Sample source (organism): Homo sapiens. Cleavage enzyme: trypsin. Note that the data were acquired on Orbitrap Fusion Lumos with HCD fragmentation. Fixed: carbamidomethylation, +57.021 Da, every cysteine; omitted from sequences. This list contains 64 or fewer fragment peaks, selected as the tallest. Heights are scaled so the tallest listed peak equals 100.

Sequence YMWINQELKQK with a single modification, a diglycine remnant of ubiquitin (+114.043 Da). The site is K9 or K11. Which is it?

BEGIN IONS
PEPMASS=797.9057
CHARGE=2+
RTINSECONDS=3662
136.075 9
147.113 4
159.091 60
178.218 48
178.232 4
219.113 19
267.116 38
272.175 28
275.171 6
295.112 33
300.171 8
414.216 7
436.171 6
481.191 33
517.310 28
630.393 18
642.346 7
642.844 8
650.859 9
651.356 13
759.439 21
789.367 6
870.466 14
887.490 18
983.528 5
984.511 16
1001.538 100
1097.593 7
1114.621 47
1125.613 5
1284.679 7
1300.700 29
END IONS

K9 carries the modification: YMWINQELK[GG]QK. There is a fit between y1+ at 147.113 and y2+ at 275.171 and K9, and none between y1+ at 147.113 and y2+ at 275.171 and K11.

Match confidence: confident, 99%
Matched peaks:
ion	m/z
Imm-Y	136.08
y1+	147.11
Imm-W	159.09
a2+	267.12
internal WI-CO	272.18
y2+	275.17
b2+	295.11
internal WI	300.17
internal WIN	414.22
b3+	481.19
y3+	517.31
y4+	630.39
y9-NH3++	642.35
y9-NH3++ iso1	642.84
y9++	650.86
y9++ iso1	651.36
y5+	759.44
y6-NH3+	870.47
y6+	887.49
y7-H2O+	983.53
y7-NH3+	984.51
y7+	1001.54
y8-NH3+	1097.59
y8+	1114.62
y9+	1300.70